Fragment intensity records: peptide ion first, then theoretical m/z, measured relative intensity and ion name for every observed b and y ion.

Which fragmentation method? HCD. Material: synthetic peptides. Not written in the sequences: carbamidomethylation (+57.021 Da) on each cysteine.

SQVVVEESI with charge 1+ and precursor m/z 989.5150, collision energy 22
216.098   10.0 = b2
315.166   38.0 = b3
414.235   88.0 = b4
477.219   8.0 = y4
513.303   86.0 = b5
576.288   36.0 = y5
642.346   66.0 = b6
675.356   13.0 = y6
771.388   100.0 = b7
774.424   9.0 = y7
858.420   95.0 = b8

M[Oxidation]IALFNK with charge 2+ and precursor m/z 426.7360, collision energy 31
147.113   65.7 = y1
261.127   32.3 = b2
261.156   83.8 = y2
332.164   29.3 = b3
408.224   63.6 = y3
521.308   30.3 = y4
592.345   100.0 = y5
705.429   14.1 = y6

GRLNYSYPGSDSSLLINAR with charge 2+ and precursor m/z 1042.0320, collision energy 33
175.119   27.0 = y1
214.130   9.0 = b2
246.156   4.0 = y2
360.199   9.0 = y3
441.257   3.0 = b4
473.283   8.0 = y4
586.367   9.0 = y5
604.320   3.0 = b5
691.352   9.0 = b6
805.894   3.0 = b15++
854.416   37.0 = b7
873.515   100.0 = y8
988.542   5.0 = y9
1210.549   69.0 = b11
1229.648   75.0 = y12
1384.613   4.0 = b13
1392.712   12.0 = y13
1479.744   11.0 = y14
1610.781   4.0 = b15

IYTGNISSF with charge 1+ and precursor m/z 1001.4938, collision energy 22
277.155   2.0 = b2
340.150   3.0 = y3
378.202   2.0 = b3
435.224   1.0 = b4
453.234   3.0 = y4
549.267   40.0 = b5
567.277   4.0 = y5
624.299   11.0 = y6
662.351   100.0 = b6
725.346   45.0 = y7
749.383   28.0 = b7
836.415   19.0 = b8
888.410   6.0 = y8

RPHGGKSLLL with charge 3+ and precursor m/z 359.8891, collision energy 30
132.102   27.0 = y1
196.114   13.0 = b3++
224.624   3.0 = b4++
245.186   8.0 = y2
254.161   100.0 = b2
317.183   12.0 = b6++
360.699   21.0 = b7++
391.220   6.0 = b3
412.753   5.0 = y8++
417.241   17.0 = b8++
448.242   2.0 = b4
473.783   3.0 = b9++
505.263   7.0 = b5
633.358   12.0 = b6
687.440   2.0 = y7
720.390   6.0 = b7
833.474   3.0 = b8

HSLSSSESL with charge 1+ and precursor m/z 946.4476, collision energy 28
225.098   76.0 = b2
338.182   45.0 = b3
425.214   58.0 = b4
512.246   35.0 = b5
599.278   20.0 = b6
722.357   27.0 = y7
728.321   100.0 = b7
815.353   88.0 = b8

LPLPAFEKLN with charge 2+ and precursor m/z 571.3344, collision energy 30
133.061   6.0 = y1
211.144   89.0 = b2
246.145   5.0 = y2
324.228   31.0 = b3
374.240   7.0 = y3
409.724   65.0 = y7++
421.281   2.0 = b4
448.766   1.0 = b8++
466.266   12.0 = y8++
492.318   1.0 = b5
503.282   5.0 = y4
505.308   3.0 = b9++
514.792   10.0 = y9++
650.351   10.0 = y5
721.388   8.0 = y6
768.429   2.0 = b7
818.441   100.0 = y7
896.524   7.0 = b8
931.525   16.0 = y8
1009.608   2.0 = b9
1028.578   5.0 = y9

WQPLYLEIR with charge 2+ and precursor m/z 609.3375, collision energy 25
288.203   2.0 = y2
315.145   39.0 = b2
452.269   19.0 = y7++
530.330   2.0 = y4
693.393   5.0 = y5
806.477   2.0 = y6
903.530   100.0 = y7

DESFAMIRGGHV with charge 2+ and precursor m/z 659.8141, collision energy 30
118.086   3.0 = y1
245.077   75.0 = b2
255.145   15.0 = y2
312.167   3.0 = y3
332.109   52.0 = b3
369.188   9.0 = y4
385.211   3.0 = y7++
420.729   12.0 = y8++
479.177   5.0 = b4
494.263   24.0 = y9++
525.289   28.0 = y5
537.779   52.0 = y10++
550.214   12.0 = b5
601.275   24.0 = b11++
602.301   11.0 = y11++
638.373   39.0 = y6
681.255   4.0 = b6
769.414   69.0 = y7
840.451   100.0 = y8
950.440   6.0 = b8
987.519   34.0 = y9
1007.461   2.0 = b9
1064.483   14.0 = b10
1074.551   38.0 = y10
1201.542   2.0 = b11

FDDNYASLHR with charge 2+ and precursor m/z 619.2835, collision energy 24
175.119   29.0 = y1
263.103   22.0 = b2
312.178   34.0 = y2
378.130   23.0 = b3
425.262   25.0 = y3
430.722   13.0 = y7++
488.236   58.0 = y8++
492.173   10.0 = b4
512.294   54.0 = y4
545.749   37.0 = y9++
583.331   100.0 = y5
655.236   17.0 = b5
746.394   38.0 = y6
860.437   25.0 = y7
975.464   30.0 = y8
1063.448   15.0 = b9
1090.491   25.0 = y9